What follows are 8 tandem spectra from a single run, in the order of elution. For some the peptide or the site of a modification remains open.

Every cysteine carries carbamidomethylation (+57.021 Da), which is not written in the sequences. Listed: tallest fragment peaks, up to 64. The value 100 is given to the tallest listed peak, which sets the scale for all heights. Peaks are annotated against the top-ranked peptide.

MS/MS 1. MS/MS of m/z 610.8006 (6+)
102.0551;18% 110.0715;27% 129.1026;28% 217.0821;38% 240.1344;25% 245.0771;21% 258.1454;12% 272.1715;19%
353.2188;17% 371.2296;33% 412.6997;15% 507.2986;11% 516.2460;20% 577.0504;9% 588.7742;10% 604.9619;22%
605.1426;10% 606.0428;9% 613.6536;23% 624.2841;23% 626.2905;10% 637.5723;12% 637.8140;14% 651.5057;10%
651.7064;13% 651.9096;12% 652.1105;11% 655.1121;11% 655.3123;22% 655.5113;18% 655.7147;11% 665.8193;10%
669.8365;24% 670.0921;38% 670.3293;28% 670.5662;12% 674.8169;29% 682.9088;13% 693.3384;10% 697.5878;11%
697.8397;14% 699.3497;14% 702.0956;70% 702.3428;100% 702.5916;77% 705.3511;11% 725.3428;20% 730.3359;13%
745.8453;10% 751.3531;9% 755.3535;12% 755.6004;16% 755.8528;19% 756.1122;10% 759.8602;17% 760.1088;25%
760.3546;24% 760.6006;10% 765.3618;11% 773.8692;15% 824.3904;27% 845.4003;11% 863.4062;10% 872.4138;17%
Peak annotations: 824.3904 y7, 412.6997 y7²⁺, 588.7742 y10²⁺ +TNH, 674.8169 y12²⁺ +TA, 725.3428 y13²⁺ +T, 773.8692 y14²⁺ +P, 516.2460 y14³⁺, 258.1454 b2 +EK, 371.2296 b3 +L, 705.3511 b21³⁺, 129.1026 y1-H2O, 240.1344 b2-H2O, 353.2188 b3-H2O, 507.2986 b5-H2O, 102.0551 a1, 110.0715 imm H
Top hit: EKLPGVGGGNNNKEHAHTTTAPTTATNHPADQHEK
ID confidence: 60%

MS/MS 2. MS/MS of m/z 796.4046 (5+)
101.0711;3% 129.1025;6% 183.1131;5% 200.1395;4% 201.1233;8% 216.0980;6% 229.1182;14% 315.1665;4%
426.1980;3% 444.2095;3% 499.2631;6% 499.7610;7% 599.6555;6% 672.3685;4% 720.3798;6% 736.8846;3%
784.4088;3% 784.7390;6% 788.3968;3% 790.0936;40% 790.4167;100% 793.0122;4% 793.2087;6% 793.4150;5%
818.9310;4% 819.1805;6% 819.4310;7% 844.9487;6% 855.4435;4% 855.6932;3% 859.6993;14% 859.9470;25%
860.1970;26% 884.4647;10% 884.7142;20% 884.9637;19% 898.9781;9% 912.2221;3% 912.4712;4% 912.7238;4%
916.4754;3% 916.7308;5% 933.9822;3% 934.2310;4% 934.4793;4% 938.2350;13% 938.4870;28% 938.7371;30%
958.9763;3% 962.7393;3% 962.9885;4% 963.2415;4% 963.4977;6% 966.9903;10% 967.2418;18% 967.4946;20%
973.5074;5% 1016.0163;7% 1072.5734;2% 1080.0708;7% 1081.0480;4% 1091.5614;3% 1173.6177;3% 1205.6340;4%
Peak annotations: 973.5074 y8, 1072.5734 y9 +V, 1173.6177 y10 +T, 672.3685 y12²⁺ +GL, 736.8846 y13²⁺ +E, 898.9781 y16²⁺ +PNL, 599.6555 y16³⁺, 963.4977 y17²⁺ +E, 1091.5614 y29³⁺, 229.1182 b2 +LD, 444.2095 b4 +SQ, 1080.0708 y19-NH3²⁺, 426.1980 b4-H2O, 201.1233 a2, 101.0711 imm Q
Top hit: LDSQVYGDHTSQITKEHLEPNLEGLTVDEAIQNKR
ID confidence: 90%

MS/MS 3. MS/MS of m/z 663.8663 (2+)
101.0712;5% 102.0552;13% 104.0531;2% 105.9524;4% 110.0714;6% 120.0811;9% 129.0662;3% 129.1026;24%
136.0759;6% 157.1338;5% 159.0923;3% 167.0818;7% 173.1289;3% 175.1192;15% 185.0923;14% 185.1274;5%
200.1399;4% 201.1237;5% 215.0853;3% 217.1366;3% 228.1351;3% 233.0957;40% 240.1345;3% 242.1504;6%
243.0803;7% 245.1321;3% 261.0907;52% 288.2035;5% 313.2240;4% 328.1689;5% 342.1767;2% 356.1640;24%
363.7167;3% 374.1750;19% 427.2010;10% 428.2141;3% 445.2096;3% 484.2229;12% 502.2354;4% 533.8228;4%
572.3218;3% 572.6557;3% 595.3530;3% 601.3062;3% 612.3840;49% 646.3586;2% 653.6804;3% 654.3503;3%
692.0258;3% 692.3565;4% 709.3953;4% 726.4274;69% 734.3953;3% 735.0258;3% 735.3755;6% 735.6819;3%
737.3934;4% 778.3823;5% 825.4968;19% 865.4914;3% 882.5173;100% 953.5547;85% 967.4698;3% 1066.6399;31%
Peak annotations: 175.1192 y1 +R, 288.2035 y2 +I, 612.3840 y5 +PNL, 726.4274 y6 +N, 363.7167 y6²⁺, 825.4968 y7 +V, 882.5173 y8 +G, 953.5547 y9 +A, 1066.6399 y10 +L, 533.8228 y10²⁺, 261.0907 b2 +EM, 374.1750 b3 +L, 445.2096 b4 +A, 502.2354 b5 +G, 601.3062 b6 +V, 595.3530 y5-NH3, 709.3953 y6-NH3, 865.4914 y8-NH3, 243.0803 b2-H2O, 356.1640 b3-H2O, 427.2010 b4-H2O, 484.2229 b5-H2O, 102.0552 a1, 233.0957 a2, 101.0712 internal AG-CO, 129.0662 internal AG, 157.1338 internal LA-CO, 185.1274 internal LA, 200.1399 internal NL-CO, 217.1366 internal ML-CO, 228.1351 internal NL, 242.1504 internal LAG, 245.1321 internal ML, 342.1767 internal AGVN, 104.0531 imm M
Top hit: EMLAGVNPNLIR
ID confidence: 99%

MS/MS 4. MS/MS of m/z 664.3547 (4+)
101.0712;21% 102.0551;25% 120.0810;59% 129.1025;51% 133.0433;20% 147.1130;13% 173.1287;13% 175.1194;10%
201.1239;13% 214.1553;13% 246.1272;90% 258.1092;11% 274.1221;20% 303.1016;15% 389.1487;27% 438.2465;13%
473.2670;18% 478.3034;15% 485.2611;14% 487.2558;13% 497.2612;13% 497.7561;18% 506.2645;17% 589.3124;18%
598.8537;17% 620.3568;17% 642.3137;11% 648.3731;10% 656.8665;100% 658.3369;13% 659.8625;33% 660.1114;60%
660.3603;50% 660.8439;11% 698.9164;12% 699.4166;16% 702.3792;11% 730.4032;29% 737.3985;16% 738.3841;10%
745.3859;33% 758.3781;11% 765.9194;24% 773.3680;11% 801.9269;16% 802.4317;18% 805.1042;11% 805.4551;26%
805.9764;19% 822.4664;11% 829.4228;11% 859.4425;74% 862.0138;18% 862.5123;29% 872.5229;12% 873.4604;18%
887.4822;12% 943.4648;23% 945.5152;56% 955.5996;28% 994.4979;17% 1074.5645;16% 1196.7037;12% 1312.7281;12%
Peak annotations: 147.1130 y1 +K, 872.5229 y7, 1312.7281 y12, 656.8665 y12²⁺, 438.2465 y12³⁺, 730.4032 y13²⁺ +F, 765.9194 y14²⁺ +A, 822.4664 y15²⁺ +L, 805.1042 y21³⁺, 506.2645 b8²⁺, 129.1025 y1-H2O, 737.3985 b6-NH3, 994.4979 b8-NH3, 497.2612 b8-H2O²⁺, 497.7561 b8-NH3²⁺, 101.0712 a1, 214.1553 a2, 659.8625 parent-H2O⁴⁺, 660.1114 parent-NH3⁴⁺, 102.0551 imm E, 120.0810 imm F, 660.3603 parent-NH3⁴⁺ 13C
Top hit: QIERQVQELAFPGSAQDVERLLK
ID confidence: 90%
Another precursor seems to contribute: FRLPEDANPNQISCTLENGVLNVTVPKVEKKPENK (6+, m/z 663.85): 487.2558 y4, 829.4228 b7, 943.4648 b8, 1196.7037 y10

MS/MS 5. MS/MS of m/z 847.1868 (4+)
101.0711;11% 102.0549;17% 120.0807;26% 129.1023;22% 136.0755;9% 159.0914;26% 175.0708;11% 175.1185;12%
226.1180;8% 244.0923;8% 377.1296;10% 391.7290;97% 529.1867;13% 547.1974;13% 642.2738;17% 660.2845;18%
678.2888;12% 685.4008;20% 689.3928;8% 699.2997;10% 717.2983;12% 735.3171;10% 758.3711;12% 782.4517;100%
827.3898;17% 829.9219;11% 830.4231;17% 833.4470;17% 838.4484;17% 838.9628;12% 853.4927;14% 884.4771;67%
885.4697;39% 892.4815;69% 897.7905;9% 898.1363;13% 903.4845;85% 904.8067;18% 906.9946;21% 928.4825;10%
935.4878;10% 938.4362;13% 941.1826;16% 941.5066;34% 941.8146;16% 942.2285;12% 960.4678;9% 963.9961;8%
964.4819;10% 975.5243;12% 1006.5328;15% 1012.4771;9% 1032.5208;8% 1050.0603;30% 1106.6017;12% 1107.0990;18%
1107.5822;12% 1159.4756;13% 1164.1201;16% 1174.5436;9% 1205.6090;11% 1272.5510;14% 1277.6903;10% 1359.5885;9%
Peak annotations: 175.1185 y1 +R, 685.4008 y6, 782.4517 y7 +P, 391.7290 y7²⁺, 853.4927 y8 +A, 833.4470 y15²⁺, 906.9946 y16²⁺ +F, 1006.5328 y18²⁺ +QA, 1050.0603 y19²⁺ +S, 1106.6017 y20²⁺ +L, 1164.1201 y21²⁺ +D, 1277.6903 y24²⁺ +GGL, 884.4771 y25³⁺ +P, 903.4845 y26³⁺ +G, 941.1826 y27³⁺ +L, 175.0708 b2 +SS, 377.1296 b4 +SD, 678.2888 b7 +STL, 735.3171 b8 +G, 1174.5436 b13, 1012.4771 b20²⁺, 244.0923 b3-H2O, 547.1974 b6-H2O, 660.2845 b7-H2O, 717.2983 b8-H2O, 101.0711 imm Q, 120.0807 imm F, 1107.0990 y20²⁺ 13C
Top hit: SSSDSTLGPGGLDLSQAFFRPINNAAPPSPTKR
ID confidence: 99%

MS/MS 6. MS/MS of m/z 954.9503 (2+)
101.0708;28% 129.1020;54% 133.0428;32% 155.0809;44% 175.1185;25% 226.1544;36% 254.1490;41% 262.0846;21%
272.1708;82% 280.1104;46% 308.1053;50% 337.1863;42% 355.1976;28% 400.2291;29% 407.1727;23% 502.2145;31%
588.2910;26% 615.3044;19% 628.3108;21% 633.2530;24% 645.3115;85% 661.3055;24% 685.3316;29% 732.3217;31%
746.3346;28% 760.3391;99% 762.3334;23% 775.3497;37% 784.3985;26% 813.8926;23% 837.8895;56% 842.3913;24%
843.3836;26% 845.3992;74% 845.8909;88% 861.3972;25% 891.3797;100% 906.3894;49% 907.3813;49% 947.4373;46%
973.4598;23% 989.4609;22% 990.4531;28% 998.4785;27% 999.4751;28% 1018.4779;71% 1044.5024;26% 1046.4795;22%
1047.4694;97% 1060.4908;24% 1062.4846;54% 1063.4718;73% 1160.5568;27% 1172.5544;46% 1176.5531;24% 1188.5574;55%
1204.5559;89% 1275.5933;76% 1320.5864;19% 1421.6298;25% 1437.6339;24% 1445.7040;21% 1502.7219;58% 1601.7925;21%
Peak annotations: 175.1185 y1 +R, 947.4373 y8, 1018.4779 y9 +A, 1204.5559 y10 +W, 1275.5933 y11 +A, 1445.7040 y13 +GL, 1502.7219 y14 +G, 1601.7925 y15 +V, 308.1053 b2 +CF, 407.1727 b3 +V, 133.0428 a1, 280.1104 a2, 101.0708 imm Q
Top hit: CFVGGLAWATDDQALER
ID confidence: 99%

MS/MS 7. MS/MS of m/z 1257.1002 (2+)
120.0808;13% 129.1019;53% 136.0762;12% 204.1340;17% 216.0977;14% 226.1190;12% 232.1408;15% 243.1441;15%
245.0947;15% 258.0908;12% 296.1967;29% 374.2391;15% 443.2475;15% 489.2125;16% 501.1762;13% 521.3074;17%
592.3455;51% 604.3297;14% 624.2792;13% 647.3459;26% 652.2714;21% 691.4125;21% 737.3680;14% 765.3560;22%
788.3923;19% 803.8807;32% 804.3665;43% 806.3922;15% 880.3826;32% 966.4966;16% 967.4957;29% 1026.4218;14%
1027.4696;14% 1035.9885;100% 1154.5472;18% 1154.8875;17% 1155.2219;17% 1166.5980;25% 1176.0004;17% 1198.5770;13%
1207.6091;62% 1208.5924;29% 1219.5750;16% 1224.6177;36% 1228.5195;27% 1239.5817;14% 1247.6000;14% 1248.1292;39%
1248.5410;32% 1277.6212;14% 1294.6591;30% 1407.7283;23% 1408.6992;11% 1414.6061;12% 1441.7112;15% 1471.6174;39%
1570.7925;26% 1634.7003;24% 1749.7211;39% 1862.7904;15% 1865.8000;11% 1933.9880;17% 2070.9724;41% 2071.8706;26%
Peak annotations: 374.2391 y3 +NKI, 521.3074 y4 +F, 592.3455 y5 +A, 691.4125 y6 +V, 1166.5980 y10, 1294.6591 y11 +Q, 1407.7283 y12 +I, 1570.7925 y13 +Y, 2070.9724 y17, 1035.9885 y17²⁺, 443.2475 b4, 1219.5750 b10, 1277.6212 y11-NH3, 1027.4696 y17-NH3²⁺, 296.1967 b3-H2O, 489.2125 internal IQSC, 501.1762 internal EPCN, 120.0808 imm F, 136.0762 imm Y
Top hit: LTVEPCNEYIQSCDIVAFNKI
ID confidence: 90%

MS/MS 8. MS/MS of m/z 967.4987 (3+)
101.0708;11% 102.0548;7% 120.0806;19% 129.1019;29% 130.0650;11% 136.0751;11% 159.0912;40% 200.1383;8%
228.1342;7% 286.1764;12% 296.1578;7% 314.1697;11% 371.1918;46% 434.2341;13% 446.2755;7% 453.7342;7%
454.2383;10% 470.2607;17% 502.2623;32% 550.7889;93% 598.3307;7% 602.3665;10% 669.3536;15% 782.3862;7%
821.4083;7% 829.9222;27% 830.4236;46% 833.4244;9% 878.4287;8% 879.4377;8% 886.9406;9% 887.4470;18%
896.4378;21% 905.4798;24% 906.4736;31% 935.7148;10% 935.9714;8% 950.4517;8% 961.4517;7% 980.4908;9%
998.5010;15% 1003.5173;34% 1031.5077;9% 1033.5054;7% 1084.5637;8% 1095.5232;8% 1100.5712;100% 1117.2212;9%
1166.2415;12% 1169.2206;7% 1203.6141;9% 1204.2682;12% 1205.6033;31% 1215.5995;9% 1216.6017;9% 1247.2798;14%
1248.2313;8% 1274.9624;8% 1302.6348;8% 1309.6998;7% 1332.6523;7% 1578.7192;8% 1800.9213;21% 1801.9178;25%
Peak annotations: 434.2341 y4, 906.4736 y8, 453.7342 y8²⁺, 1003.5173 y9 +P, 502.2623 y9²⁺, 1100.5712 y10 +P, 550.7889 y10²⁺, 1215.5995 y11 +D, 1302.6348 y12 +S, 998.5010 y19²⁺, 314.1697 b3 +[Acetyl]-ASL, 371.1918 b4 +G, 470.2607 b5 +V, 669.3536 b7 +QA, 905.4798 b9 +VH, 1800.9213 b18, 296.1578 b3-H2O, 286.1764 a3, 200.1383 internal VQ-CO, 228.1342 internal VQ, 101.0708 imm Q, 120.0806 imm F, 1216.6017 y11 13C, 1801.9178 b18 13C
Top hit: [Acetyl]-ASLGVQAVHPPPLTSTSDPPPLFDGTTR
ID confidence: 90%

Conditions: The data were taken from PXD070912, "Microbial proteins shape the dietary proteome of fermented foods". Experimental condition: material: tempeh; extract: SDS lysate, S-Trap tryptic peptides. Digestion enzyme: trypsin. The fragmentation method was HCD, and the measurements were made on Orbitrap Exploris 480.